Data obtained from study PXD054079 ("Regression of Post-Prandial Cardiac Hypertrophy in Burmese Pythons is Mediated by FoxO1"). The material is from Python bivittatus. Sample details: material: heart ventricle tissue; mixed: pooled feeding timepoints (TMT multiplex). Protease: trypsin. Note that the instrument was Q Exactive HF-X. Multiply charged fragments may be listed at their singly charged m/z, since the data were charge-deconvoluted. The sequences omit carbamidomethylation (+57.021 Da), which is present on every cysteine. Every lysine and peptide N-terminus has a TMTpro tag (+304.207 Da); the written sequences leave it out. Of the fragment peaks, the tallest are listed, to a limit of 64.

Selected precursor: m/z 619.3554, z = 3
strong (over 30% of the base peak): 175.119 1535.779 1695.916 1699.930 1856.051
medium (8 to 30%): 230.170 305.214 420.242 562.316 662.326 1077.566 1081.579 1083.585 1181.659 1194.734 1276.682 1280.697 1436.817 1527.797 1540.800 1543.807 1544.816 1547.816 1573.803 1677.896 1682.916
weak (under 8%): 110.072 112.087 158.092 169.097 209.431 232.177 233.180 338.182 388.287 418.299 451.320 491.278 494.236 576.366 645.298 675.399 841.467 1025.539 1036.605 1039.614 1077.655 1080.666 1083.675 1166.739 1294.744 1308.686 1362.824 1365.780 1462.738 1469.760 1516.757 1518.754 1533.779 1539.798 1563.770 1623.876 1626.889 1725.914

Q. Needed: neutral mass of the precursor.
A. Computed: 1855.044 Da. Method: (m/z − 1.00728) × 3.

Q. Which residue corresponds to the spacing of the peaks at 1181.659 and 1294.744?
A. Observed 113.085, residue mass 113.084, matched to leucine or isoleucine (L/I).

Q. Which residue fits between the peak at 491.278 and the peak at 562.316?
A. The residue matching the gap of 71.038 is alanine (A), residue mass 71.037.

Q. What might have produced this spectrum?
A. {"DAALSKPAFGDR": "99%"}

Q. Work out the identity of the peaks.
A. 175.119 (y1+), 494.236 (y4+), 662.326 (y6+), 1181.659 (y8+), 1294.744 (y9+), 1365.780 (y10+), 1436.817 (y11+), 420.242 (b1+), 491.278 (b2+), 562.316 (b3+), 675.399 (b4+), 1194.734 (b6+), 1362.824 (b8+), 841.467 (b11++), 158.092 (y1-NH3+), 645.298 (y6-NH3+), 1166.739 (a6+), 1856.051 (parent+), 112.087 (immonium R-NH3), 305.214 (cleaved tag)

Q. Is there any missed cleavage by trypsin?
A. Zero.

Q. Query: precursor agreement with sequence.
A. The theoretical m/z is 619.3556, which gives an error of -0.3 ppm.

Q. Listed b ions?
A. b1, b2, b3, b4, b6, b8 and b11.

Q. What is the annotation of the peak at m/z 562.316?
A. The identity of the m/z 562.316 peak is b3+: the first 3 residues (DAA), charge 1+.